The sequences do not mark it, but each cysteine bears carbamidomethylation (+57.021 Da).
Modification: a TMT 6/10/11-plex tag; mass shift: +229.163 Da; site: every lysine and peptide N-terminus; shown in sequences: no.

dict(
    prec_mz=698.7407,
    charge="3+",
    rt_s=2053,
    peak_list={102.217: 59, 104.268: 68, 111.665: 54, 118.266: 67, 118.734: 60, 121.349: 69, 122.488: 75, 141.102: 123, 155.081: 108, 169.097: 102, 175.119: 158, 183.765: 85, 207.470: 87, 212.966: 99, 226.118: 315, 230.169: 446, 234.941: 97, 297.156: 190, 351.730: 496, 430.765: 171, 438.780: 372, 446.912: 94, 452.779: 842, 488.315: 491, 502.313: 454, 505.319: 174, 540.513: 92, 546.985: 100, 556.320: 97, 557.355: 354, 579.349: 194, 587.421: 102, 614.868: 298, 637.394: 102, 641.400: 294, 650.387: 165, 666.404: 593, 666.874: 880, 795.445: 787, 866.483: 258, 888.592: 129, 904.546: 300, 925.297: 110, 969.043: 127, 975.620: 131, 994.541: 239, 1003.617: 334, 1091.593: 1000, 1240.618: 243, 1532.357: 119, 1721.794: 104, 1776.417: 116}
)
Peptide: KN[Deamidated]TTVPGAAPAAGVAPGR
Posterior probability: 99%
Molecular formula: C86[13C]8H158N24[15N]2O27
Precursor error: +0.2 ppm
Matched intensity: 57%
Protein match: Microtubule-associated protein (MAP4, A0ABI8AQJ9)
Taxon: Felis catus
Precursor neutral mass: 2093.200 Da
Fragment ions:
175.12: y1
556.32: y6
795.45: y9
866.48: y10
994.54: y12
1091.59: y13
587.42: b1
351.73: b2(2+)
904.55: b4
452.78: b4(2+)
1003.62: b5
502.31: b5(2+)
579.35: b7(2+)
614.87: b8(2+)
650.39: b9(2+)
975.62: a5
141.10: AP-CO internal
155.08: PG internal
169.10: AP internal
226.12: PGA internal
297.16: PGAA internal
230.17: intact tag

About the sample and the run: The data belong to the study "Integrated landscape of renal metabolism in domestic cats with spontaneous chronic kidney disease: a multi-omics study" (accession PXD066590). Biological source: Felis catus. Sample details: material: kidney cortex. The digesting enzyme was trypsin. Measured on Orbitrap Fusion Lumos.